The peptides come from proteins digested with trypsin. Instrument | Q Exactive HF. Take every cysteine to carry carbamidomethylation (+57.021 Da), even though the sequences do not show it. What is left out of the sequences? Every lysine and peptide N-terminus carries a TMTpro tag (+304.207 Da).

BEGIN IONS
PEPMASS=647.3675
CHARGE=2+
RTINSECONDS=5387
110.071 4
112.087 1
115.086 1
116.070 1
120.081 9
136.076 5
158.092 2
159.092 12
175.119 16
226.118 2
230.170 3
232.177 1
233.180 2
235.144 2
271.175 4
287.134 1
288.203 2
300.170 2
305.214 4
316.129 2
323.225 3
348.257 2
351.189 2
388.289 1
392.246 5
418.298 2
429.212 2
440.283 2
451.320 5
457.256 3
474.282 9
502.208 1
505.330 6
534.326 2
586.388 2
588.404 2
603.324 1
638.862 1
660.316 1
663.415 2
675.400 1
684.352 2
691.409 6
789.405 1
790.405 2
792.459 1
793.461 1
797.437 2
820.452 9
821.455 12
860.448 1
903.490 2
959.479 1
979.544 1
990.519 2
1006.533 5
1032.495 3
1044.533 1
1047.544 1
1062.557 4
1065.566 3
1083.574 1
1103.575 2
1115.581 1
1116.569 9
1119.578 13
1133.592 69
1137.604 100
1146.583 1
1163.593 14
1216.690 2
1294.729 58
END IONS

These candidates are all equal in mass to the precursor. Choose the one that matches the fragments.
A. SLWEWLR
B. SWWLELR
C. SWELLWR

A, i.e. SLWEWLR. Series b and y, matched ions: 10 for A, 4 for B and 4 for C.

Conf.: very strong, 99%
Peak labels: 112.087 -> imm R-NH3; 158.092 -> y1-NH3; 159.092 -> imm W; 175.119 -> y1; 271.175 -> y2-NH3; 288.203 -> y2; 305.214 -> cleaved tag; 392.246 -> b1; 457.256 -> y3-NH3; 474.282 -> y3; 505.330 -> b2; 603.324 -> y4; 663.415 -> a3; 691.409 -> b3; 789.405 -> y5; 792.459 -> a4; 820.452 -> b4; 1006.533 -> b5